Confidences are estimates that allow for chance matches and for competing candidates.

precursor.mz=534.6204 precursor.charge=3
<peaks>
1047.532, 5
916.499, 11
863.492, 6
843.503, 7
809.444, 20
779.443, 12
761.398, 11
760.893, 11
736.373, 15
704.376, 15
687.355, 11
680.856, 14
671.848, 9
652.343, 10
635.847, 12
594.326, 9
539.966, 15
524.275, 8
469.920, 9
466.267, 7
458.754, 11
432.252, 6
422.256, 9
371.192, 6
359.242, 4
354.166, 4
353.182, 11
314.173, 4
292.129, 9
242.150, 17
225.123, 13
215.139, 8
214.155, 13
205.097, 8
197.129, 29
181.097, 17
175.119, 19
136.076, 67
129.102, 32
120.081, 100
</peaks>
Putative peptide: LQEALMHYKEAIR [0.99]
Modified residues: none; Chemical formula: C71H116N20O20S; Theoretical neutral mass: 1600.8395 Da; Explained intensity: 41%; Source protein: UDP-N-acetylglucosamine--peptide N-acetylglucosaminyltransferase 110 kDa subunit (Ogt, Q8CGY8); Protein's organism: Mus musculus; Residues the ladder does not order: L1-Q2, A4-L5, Y8-E10, A11-I12
Peak assignments: 136.08 immonium Y | 175.12 y1 | 214.16 a2 | 225.12 b2-NH3 | 242.15 b2 | 314.17 internal EAL | 353.18 b3-H2O | 354.17 b3-NH3 | 359.24 y3 | 371.19 b3 | 458.75 y7++ | 524.28 y8++ | 671.85 y11-H2O++ | 680.86 y11++ | 736.37 y12-NH3++ | 779.44 y6 | 916.50 y7 | 1047.53 y8

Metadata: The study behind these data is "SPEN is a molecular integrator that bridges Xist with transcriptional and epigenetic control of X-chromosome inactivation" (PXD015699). Taxonomy: Mus musculus. Experimental condition: material: nuclear extract; extract: GFP-trap immunoprecipitate. Cleavage enzyme: trypsin. Tandem mass spectra were obtained on Q Exactive HF-X by means of HCD fragmentation.